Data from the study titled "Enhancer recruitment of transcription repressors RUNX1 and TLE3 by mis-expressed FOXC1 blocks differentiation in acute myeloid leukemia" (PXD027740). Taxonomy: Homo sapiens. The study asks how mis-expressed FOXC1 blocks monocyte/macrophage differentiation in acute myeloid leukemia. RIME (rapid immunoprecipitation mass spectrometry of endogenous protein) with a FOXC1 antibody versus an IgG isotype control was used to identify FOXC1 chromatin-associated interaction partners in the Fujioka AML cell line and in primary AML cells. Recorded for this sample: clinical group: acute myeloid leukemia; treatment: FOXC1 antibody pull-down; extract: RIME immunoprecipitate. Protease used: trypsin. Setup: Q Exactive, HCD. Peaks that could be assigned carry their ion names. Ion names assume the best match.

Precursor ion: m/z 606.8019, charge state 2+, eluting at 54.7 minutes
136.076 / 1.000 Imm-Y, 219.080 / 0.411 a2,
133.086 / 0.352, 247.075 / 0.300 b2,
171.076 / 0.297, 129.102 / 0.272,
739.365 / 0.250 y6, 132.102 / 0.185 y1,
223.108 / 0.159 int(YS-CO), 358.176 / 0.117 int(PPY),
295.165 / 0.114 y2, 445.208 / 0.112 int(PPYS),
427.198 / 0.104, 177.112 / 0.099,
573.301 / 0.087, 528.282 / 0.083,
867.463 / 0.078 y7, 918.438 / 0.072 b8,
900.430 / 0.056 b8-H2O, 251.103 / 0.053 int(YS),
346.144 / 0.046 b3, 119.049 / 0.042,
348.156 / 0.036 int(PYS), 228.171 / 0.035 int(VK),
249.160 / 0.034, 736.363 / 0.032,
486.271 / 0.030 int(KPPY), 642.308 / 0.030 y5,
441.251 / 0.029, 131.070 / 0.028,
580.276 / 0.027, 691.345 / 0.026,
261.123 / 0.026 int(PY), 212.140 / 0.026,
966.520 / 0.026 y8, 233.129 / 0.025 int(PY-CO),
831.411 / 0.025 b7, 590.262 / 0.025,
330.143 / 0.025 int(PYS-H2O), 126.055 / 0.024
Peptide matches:
  DMVKPPYSYI, probability 0.99
Formula: C57H85N11O16S | Theoretical neutral mass: 1211.5896 Da | Protein match: Forkhead box protein C1 (FOXC1, Q12948) | Species: Homo sapiens | Cleavage: one end was not made by the enzyme | Order taken from the database: D1-M2, P6-Y7